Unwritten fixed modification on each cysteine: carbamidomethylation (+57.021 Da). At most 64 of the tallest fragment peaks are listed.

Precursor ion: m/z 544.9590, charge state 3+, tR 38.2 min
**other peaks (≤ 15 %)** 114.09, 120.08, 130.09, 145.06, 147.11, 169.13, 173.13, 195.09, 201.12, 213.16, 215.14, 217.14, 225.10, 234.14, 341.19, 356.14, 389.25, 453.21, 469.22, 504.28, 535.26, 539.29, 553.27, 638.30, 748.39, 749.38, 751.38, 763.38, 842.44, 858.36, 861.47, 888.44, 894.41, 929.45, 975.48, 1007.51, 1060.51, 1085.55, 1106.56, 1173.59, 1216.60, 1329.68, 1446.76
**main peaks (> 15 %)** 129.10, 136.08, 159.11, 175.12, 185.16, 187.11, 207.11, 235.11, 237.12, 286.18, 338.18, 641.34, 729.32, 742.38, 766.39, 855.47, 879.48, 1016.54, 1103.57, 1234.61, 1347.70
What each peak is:
y1+: 147.11
y3+: 341.19
y5+: 553.27
y7+: 766.39
y8+: 879.48
y9+: 1016.54
y10+: 1103.57
y11+: 1234.61
y12+: 1347.70
y13+: 1446.76
b2+: 187.11
b3+: 286.18
y1-H2O+: 129.10
y1-NH3+: 130.09
y5-H2O+: 535.26
y7-H2O+: 748.39
y7-NH3+: 749.38
y8-H2O+: 861.47
y10-H2O+: 1085.55
y11-H2O+: 1216.60
y12-H2O+: 1329.68
a2+: 159.11
precursor-NH3+++: 539.29
internal-VL-CO: 185.16
internal-GH: 195.09
internal-VL: 213.16
internal-SH: 225.10
internal-SHL: 338.18
internal-MSH: 356.14
internal-LMSH: 469.22
Rank 1: SVVLMSHLGRPDGHK
P(correct): 0.99
Formula: C70H117N23O20S | Calculated mass: 1631.8566 Da | Mass error: -0.9 ppm | Share of listed intensity explained: 56% | Precursor neutral mass: 1631.855 Da
Probable second peptide in the scan: SFITHDTIR, charge 2, m/z 545.29; its peaks: y1+ 175.12, b2+ 235.11, y3+ 389.25, y4+ 504.28, y5+ 641.34, y6+ 742.38, y7+ 855.47

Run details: Source organism: Schistosoma mansoni. Sample details: material: male head; time: adult, 45 days after mouse infection; sex: male. Protein digestion was performed with trypsin.